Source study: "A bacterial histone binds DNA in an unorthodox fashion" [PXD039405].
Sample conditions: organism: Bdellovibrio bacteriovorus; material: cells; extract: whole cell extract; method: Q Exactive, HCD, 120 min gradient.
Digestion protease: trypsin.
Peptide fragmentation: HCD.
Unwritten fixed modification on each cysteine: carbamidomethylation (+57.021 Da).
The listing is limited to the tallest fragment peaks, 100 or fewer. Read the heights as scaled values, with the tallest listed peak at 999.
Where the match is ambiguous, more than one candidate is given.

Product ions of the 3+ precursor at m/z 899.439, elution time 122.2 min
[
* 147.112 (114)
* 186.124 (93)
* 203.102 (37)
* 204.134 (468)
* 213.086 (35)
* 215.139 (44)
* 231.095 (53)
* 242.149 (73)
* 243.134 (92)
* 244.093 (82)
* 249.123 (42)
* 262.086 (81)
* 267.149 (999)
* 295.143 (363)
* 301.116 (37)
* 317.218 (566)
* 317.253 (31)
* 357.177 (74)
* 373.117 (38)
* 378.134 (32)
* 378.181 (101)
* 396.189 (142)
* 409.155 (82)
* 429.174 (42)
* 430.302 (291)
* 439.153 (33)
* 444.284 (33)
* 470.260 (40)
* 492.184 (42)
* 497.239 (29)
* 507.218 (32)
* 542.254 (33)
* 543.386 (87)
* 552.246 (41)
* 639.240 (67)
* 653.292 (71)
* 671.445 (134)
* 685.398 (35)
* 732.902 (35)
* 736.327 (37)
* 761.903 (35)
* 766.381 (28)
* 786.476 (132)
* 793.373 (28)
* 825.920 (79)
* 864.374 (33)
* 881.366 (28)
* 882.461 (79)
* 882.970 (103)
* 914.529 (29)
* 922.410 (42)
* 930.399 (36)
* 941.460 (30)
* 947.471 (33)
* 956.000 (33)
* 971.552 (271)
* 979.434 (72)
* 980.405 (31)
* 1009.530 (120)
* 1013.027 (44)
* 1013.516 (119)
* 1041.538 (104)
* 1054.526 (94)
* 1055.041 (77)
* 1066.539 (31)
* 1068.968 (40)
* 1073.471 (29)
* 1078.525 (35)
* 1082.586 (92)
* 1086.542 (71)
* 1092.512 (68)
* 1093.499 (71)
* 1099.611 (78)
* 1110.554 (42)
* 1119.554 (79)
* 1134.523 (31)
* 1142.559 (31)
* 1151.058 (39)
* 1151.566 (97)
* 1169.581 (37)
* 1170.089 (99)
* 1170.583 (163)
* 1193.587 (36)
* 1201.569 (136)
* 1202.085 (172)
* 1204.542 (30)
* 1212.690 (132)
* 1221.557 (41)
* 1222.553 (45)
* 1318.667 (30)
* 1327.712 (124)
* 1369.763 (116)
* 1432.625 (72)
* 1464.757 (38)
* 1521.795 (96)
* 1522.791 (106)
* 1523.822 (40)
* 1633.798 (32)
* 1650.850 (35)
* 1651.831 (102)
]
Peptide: FFTEM(ox)NFIEGHDLQGQDQIILGK
Estimated confidence: confident, 99%
Chemical formula: C121H182N30O38S; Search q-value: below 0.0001; From protein: Lipoprotein ABC transporter permease (B9G79_03545, A0A1Z3N5F9); Position in protein: 130-152; Organism: Bdellovibrio bacteriovorus; Residues whose order the peaks leave open: none
Fragment matches: 147.11 is y1, 204.13 is y2, 317.22 is y3, 430.30 is y4, 543.39 is y5, 671.45 is y6, 786.48 is y7, 914.53 is y8, 971.55 is y9, 1099.61 is y10, 1212.69 is y11, 1327.71 is y12, 732.90 is y13++, 1521.80 is y14, 1650.85 is y15, 825.92 is y15++, 882.46 is y16++, 956.00 is y17++, 1013.03 is y18++, 1086.54 is y19++, 1151.06 is y20++, 1201.57 is y21++, 295.14 is b2, 396.19 is b3, 186.12 is y2-H2O, 1082.59 is y10-NH3, 1633.80 is y15-NH3, 1142.56 is y20-NH3++, 1169.58 is y21-CH4SO++, 378.18 is b3-H2O, 507.22 is b4-H2O, 267.15 is a2, 203.10 is internal TE-CO, 213.09 is internal TE-H2O, 215.14 is internal IE-CO, 231.10 is internal TE, 242.15 is internal LQ, 243.13 is internal IE, 244.09 is internal QD, 249.12 is internal FT, 262.09 is internal M(ox)N, 301.12 is internal GQD, 357.18 is internal DLQ, 378.13 is internal TEM(ox), 409.16 is internal M(ox)NF, 429.17 is internal QGQD, 439.15 is internal EGHD, 470.26 is internal DQII, 882.97 is y16++ isotope, 1151.57 is y20++ isotope, 1170.09 is y21-CH4SO++ isotope, 1170.58 is y21-CH4SO++ 2nd isotope, 1522.79 is y14 isotope